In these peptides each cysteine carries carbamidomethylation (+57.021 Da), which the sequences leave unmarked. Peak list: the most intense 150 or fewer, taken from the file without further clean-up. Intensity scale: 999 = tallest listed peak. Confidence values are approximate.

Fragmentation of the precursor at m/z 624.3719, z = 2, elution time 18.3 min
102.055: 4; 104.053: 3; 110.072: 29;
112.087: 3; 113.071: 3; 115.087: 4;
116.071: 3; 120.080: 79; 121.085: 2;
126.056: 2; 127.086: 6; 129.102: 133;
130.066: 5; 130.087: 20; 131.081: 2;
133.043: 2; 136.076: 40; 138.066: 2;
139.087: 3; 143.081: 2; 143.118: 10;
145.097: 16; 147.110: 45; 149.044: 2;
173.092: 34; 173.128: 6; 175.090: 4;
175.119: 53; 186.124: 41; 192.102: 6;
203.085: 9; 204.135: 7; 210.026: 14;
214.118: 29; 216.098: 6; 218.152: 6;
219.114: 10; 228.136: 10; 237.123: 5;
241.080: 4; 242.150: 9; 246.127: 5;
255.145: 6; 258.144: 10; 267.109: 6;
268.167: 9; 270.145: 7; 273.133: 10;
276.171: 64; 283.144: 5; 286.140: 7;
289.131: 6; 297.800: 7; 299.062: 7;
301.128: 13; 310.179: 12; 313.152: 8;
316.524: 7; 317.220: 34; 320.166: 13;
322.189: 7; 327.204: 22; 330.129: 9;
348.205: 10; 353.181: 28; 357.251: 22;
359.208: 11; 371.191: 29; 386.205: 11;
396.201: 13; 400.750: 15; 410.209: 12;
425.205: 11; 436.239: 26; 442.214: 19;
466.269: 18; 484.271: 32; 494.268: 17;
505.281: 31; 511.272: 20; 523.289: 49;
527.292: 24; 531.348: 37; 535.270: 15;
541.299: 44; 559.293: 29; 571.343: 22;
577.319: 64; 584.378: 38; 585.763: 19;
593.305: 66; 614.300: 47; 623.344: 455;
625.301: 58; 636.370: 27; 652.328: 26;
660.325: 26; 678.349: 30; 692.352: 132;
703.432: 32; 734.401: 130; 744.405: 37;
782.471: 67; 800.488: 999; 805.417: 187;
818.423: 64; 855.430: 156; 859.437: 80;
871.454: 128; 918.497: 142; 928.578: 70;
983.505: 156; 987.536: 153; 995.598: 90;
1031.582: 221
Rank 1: TAFKPTATIGIK 0.99
Chemical formula: C58H98N14O16; Mass error: +0.6 ppm; Backbone bonds with an ion: 7 of 11; Protein match: Chorismate synthase (PPAR00522_LOCUS17488, A0A7S0VEP0); Protein positions: 328-339
Fragment annotation: 147.11 y1, 317.22 y3, 531.35 y5, 703.43 y7, 800.49 y8, 400.75 y8^2+, 928.58 y9, 173.09 b2, 320.17 b3, 466.27 b9^2+, 129.10 y1-18, 130.09 y1-17, 584.38 y6-18, 782.47 y8-18, 527.29 b5-18, 145.10 a2, 270.15 internal PTA, 327.20 internal KPT, 371.19 internal PTAT, 541.30 internal PTATIG, 120.08 Imm-F, 121.09 Imm-F isotope

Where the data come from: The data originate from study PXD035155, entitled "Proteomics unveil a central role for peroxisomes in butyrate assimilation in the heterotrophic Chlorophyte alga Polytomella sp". The sample was taken from Polytomella sp. SAG 198.80. The proteins were cleaved with trypsin. Instrument: Q Exactive HF.